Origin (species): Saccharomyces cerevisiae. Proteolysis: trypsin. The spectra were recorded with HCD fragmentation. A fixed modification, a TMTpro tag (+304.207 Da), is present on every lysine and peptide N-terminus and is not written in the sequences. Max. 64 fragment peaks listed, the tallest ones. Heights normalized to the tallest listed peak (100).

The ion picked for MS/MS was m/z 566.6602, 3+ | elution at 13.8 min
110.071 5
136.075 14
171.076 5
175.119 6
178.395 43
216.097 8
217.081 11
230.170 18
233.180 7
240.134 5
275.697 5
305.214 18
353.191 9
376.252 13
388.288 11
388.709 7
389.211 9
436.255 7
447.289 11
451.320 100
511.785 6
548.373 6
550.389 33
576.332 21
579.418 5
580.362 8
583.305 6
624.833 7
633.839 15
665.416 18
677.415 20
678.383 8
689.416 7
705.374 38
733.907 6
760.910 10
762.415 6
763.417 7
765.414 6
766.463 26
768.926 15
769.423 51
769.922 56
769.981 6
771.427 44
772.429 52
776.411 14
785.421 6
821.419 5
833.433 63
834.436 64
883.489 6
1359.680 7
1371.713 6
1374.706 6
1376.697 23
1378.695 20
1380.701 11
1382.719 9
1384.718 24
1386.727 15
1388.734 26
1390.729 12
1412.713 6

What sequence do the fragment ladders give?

Precursor at m/z 566.6602 and 3+, hence neutral mass 1696.959 Da.

y ions: C-terminus first, starting mass water plus a proton (19.018):
y1 451.320: +432.302 = K(+304.21)
y2 550.389: +99.069 = V
y3 665.416: +115.027 = D
y4 766.463: +101.047 = T
What remains between the final y ion and the whole peptide (MH+)? 931.50 = residues left unassigned

Starting from a proton (1.007), the b series reads from the N-terminus:
b1 376.252: +375.245 = A with the terminal +304.21
b2 447.289: +71.037 = A
b3 576.332: +129.043 = E
b4 705.374: +129.042 = E
b5 776.411: +71.037 = A
b6 833.433: +57.022 = G

From b 833.433, y 766.463 and the neutral mass: 99.08 = V

It matches AAEEAGVTDVK, which is 1696.949 Da by calculation.

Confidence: 99%
Peaks accounted for: 275.70 is y2^2 | 305.21 is tag ion | 376.25 is b1 | 447.29 is b2 | 451.32 is y1 | 550.39 is y2 | 576.33 is b3 | 665.42 is y3 | 705.37 is b4 | 766.46 is y4 | 776.41 is b5 | 833.43 is b6 | 834.44 is b6 isotope